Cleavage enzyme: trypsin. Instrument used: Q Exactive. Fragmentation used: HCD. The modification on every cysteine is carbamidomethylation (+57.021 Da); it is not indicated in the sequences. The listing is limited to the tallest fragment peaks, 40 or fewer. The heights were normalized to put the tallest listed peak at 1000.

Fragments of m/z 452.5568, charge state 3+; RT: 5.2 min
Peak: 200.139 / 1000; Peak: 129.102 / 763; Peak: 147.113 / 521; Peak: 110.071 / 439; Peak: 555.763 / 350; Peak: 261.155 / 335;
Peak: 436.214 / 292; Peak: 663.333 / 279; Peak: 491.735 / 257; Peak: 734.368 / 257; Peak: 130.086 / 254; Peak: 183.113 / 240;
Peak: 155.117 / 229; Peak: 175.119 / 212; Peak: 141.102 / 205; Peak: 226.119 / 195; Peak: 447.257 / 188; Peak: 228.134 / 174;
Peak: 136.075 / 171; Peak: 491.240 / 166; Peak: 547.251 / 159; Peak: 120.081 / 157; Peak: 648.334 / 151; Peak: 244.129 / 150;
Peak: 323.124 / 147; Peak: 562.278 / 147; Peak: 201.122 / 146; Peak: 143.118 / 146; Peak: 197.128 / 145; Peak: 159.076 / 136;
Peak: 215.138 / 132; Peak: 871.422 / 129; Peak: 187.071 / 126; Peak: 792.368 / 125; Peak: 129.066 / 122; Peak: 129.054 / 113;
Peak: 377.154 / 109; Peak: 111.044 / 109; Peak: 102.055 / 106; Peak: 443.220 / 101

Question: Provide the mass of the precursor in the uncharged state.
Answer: It is 1354.649 Da, since (m/z − 1.00728) × 3 gives that value.

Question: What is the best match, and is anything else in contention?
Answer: NIEQHATDSVNK
Chance of being right: 99%

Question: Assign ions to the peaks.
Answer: 102.055 (imm E); 110.071 (imm H); 129.102 (y1-H2O); 130.086 (y1-NH3); 147.113 (y1); 200.139 (a2); 228.134 (b2); 244.129 (y2-NH3); 261.155 (y2); 436.214 (y8^2); 447.257 (y4); 491.240 (y9-H2O^2); 491.735 (y9-NH3^2); 555.763 (y10-H2O^2); 562.278 (y5); 663.333 (y6); 734.368 (y7); 871.422 (y8)

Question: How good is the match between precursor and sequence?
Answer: Since the calculated m/z is 452.5565, the error works out to +0.6 ppm.